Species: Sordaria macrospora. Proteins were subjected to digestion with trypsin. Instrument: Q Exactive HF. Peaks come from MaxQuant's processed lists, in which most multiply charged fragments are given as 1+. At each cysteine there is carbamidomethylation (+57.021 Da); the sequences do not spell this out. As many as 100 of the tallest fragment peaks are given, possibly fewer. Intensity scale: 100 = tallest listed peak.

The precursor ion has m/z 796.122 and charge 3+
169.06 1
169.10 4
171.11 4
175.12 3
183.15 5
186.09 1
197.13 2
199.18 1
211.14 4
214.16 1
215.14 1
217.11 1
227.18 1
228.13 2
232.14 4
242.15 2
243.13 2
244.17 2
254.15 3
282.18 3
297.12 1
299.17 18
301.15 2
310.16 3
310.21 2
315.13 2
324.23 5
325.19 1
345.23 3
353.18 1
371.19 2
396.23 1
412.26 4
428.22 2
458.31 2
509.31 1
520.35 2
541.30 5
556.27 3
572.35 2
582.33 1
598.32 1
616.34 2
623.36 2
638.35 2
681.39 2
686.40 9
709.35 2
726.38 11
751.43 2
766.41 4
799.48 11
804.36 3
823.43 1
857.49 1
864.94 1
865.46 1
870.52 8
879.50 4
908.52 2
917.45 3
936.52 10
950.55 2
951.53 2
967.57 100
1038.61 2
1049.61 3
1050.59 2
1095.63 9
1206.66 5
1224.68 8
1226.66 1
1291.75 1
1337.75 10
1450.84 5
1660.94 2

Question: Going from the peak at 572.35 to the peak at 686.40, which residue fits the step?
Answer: Taking the difference yields 114.05, in agreement with asparagine (N), residue mass 114.04.

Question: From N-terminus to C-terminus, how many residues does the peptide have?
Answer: 23 residues long.

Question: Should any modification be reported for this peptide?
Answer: Yes. On the peptide: formylation on T12.

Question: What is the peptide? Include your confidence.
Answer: AVQIEGQPIILT[+27.9949]GAPALNNLLGR [0.90]

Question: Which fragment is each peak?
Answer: internal AP at 169.10 | b2 at 171.11 | y1 at 175.12 | internal PI-CO at 183.15 | internal GQ at 186.09 | internal II-CO at 199.18 | internal PI at 211.14 | internal QI-CO at 214.16 | internal IE-CO at 215.14 | internal II at 227.18 | internal VQ at 228.13 | y2 at 232.14 | internal QI at 242.15 | internal IE at 243.13 | internal PAL at 282.18 | internal EGQ-H2O at 297.12 | b3 at 299.17 | internal EGQ at 315.13 | internal PII at 324.23 | y3 at 345.23 | internal QIE-H2O at 353.18 | internal QIE at 371.19 | internal GQPI at 396.23 | b4 at 412.26 | internal QIEG at 428.22 | y4 at 458.31 | b5 at 541.30 | y5 at 572.35 | b6 at 598.32 | y6 at 686.40 | b7-NH3 at 709.35 | b7 at 726.38 | y7 at 799.48 | b8 at 823.43 | y8 at 870.52 | a9 at 908.52 | b9 at 936.52 | y9-NH3 at 950.55 | y9 at 967.57 | y10 at 1038.61 | b10 at 1049.61 | y11 at 1095.63 | y12-H2O at 1206.66 | y12 at 1224.68 | b12 at 1291.75 | y13 at 1337.75 | y14 at 1450.84

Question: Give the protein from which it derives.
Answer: Biotin carboxylase (SMACR_09567, A0A8S8ZG96), residues 1769 to 1791.

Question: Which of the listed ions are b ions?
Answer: b2, b3, b4, b5, b6, b7, b8, b9, b10 and b12.

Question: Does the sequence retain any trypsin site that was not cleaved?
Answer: Count: 0.

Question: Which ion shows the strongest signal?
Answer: Assignment for m/z 967.57: y9, i.e. the last 9 residues (PALNNLLGR), charge 1+.